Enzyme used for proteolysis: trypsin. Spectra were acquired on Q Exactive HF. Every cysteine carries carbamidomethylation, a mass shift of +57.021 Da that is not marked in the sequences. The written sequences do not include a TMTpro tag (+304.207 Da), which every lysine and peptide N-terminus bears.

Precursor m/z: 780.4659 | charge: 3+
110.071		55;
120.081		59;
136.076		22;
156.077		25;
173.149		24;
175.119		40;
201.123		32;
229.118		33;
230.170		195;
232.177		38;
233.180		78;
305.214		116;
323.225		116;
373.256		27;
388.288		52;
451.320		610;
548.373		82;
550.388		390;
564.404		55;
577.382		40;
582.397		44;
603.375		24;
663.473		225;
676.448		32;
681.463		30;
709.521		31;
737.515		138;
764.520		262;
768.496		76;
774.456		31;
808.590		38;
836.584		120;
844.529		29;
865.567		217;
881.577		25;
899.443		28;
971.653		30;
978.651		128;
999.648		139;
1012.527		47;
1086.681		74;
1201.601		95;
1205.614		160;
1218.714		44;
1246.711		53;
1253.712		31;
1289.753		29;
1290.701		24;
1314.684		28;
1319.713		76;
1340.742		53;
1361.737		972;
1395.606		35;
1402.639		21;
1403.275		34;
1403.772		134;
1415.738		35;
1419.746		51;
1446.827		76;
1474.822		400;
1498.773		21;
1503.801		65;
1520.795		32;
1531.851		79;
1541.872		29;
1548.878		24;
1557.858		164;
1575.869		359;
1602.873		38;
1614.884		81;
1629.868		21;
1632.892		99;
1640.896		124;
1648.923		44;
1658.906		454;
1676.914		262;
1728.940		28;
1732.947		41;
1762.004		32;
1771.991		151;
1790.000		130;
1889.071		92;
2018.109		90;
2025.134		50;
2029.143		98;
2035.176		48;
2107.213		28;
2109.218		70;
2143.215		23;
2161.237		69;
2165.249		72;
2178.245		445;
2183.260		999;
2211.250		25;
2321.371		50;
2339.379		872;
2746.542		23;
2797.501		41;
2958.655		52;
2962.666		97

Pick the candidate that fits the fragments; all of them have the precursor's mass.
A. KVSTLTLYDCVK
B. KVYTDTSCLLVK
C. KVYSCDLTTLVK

C, which is KVYSCDLTTLVK.

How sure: firm, 99%
What each peak is:
y1: 451.32
y2: 550.39
y3: 663.47
y4: 764.52
y5: 865.57
y6: 978.65
y8: 1253.71
y9: 1340.74
y10: 1503.80
y11: 1602.87
b1: 737.52
b2: 836.58
b3: 999.65
b4: 1086.68
b5: 1246.71
b6: 1361.74
b7: 1474.82
b8: 1575.87
b9: 1676.91
b10: 1790.00
b11: 1889.07
b8-H2O: 1557.86
b9-H2O: 1658.91
b10-H2O: 1771.99
a1: 709.52
a2: 808.59
a3: 971.65
a5: 1218.71
a7: 1446.83
a9: 1648.92
a10: 1762.00
precursor-H2O 3+: 774.46
precursor: 2339.38
internal DL-CO: 201.12
internal DL: 229.12
Y immonium: 136.08
intact tag: 305.21